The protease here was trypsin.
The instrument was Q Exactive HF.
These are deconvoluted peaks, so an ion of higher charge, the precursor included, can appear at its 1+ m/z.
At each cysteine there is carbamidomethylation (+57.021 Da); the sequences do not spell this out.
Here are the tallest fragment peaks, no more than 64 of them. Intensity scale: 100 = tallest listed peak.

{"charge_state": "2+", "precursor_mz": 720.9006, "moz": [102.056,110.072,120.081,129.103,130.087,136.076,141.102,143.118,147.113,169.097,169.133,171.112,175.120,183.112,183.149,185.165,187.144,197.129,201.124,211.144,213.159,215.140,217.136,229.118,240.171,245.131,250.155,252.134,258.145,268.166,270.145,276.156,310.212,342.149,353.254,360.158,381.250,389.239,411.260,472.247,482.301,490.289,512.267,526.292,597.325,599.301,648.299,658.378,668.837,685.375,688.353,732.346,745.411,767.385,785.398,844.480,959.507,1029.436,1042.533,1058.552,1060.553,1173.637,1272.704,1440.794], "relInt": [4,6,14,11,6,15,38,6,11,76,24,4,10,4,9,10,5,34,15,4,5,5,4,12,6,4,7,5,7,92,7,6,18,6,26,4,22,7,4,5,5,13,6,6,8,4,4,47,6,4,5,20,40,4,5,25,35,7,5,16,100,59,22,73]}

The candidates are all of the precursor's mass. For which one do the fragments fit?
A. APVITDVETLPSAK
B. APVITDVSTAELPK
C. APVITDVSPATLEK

Answer C: APVITDVSPATLEK. Compare the matched b and y ions: 13 for A, 14 for B and 16 for C.

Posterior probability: 99%
Fragment ions: 102.056: immonium E | 129.103: y1-H2O+ | 130.087: y1-NH3+ | 141.102: a2+ | 147.113: y1+ | 169.097: b2+ | 169.133: int(PV-CO) | 185.165: int(VI-CO) | 187.144: int(IT-CO) | 197.129: int(PV) | 213.159: int(VI) | 215.140: int(IT) | 240.171: a3+ | 250.155: b3-H2O+ | 252.134: int(PAT-H2O) | 258.145: y2-H2O+ | 268.166: b3+ | 270.145: int(PAT) | 276.156: y2+ | 310.212: int(PVI) | 353.254: a4+ | 381.250: b4+ | 389.239: y3+ | 411.260: int(PVIT) | 482.301: b5+ | 490.289: y4+ | 526.292: int(PVITD) | 597.325: b6+ | 658.378: y6+ | 745.411: y7+ | 844.480: y8+ | 959.507: y9+ | 1060.553: y10+ | 1173.637: y11+ | 1272.704: y12+ | 1440.794: precursor+